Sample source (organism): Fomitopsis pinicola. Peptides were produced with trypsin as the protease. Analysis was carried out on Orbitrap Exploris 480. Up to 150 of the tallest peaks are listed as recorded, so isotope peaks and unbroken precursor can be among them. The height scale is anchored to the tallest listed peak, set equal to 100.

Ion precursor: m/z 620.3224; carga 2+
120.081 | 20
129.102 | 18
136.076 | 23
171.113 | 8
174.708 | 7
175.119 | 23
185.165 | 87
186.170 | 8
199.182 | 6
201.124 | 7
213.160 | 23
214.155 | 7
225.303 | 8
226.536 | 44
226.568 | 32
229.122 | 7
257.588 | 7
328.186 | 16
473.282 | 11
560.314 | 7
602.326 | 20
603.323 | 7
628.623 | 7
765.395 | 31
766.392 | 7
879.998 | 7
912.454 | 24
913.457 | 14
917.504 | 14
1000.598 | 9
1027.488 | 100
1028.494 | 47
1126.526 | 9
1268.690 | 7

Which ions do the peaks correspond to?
{"120.08": "immonium F", "136.08": "immonium Y", "175.12": "y1", "185.17": "a2", "186.17": "a2 iso1", "213.16": "b2", "328.19": "b3", "473.28": "y4", "602.33": "y5", "765.40": "y6", "766.39": "y6 iso1", "912.45": "y7", "913.46": "y7 iso1", "1027.49": "y8", "1028.49": "y8 iso1"}

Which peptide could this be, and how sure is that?
1. LVDFYEANLR - 99%